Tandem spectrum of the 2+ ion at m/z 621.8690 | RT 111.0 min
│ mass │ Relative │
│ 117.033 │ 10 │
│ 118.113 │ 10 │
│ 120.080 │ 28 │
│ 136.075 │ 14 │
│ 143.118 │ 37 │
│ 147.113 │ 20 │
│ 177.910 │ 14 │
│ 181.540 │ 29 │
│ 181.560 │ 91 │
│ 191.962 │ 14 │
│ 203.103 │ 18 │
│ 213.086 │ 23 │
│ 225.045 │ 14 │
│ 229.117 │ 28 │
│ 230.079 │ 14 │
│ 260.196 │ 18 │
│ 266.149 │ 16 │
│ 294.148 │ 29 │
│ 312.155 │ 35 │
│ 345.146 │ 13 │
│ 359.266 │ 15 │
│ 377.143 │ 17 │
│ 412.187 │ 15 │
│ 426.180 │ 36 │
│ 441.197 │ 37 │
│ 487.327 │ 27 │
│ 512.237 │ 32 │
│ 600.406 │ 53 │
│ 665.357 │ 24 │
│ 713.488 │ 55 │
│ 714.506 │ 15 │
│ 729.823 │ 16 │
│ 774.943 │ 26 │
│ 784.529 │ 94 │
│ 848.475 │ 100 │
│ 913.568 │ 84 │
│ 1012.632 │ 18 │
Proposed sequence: ETVEALLQVLK (99%)
PTMs: none
Monoisotopic mass: 1241.7231 Da
Intensity explained: 49%
Bond coverage: 9 of 10
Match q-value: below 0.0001
Source protein: Methylenetetrahydrofolate reductase (NADPH) (Mthfr, Q9WU20)
Position in protein: 519-529
Taxon: Mus musculus
Measured neutral mass: 1241.723 Da
Stretches of unproven order: E1-T2
Annotated peaks: [(147.11, "y1 +K"), (260.20, "y2 +L"), (359.27, "y3 +V"), (487.33, "y4 +Q"), (600.41, "y5 +L"), (713.49, "y6 +L"), (784.53, "y7 +A"), (913.57, "y8 +E"), (1012.63, "y9 +V"), (213.09, "b2-H2O"), (312.16, "b3-H2O"), (441.20, "b4-H2O"), (512.24, "b5-H2O"), (203.10, "a2"), (229.12, "internal VE")]

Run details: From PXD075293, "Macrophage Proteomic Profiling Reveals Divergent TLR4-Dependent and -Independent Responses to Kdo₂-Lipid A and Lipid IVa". Organism(s): Mus musculus. Conditions of this sample: strain: immortalized bone-marrow-derived macrophages (iBMDM); material: cells; genotype: wild type; treatment: Pam3CSK4 priming then transfected Kdo2-lipid A (double stimulation); time: 6 h priming then 24 h transfection. Protease: trypsin. Instrument = LTQ Orbitrap Elite; fragmentation = HCD.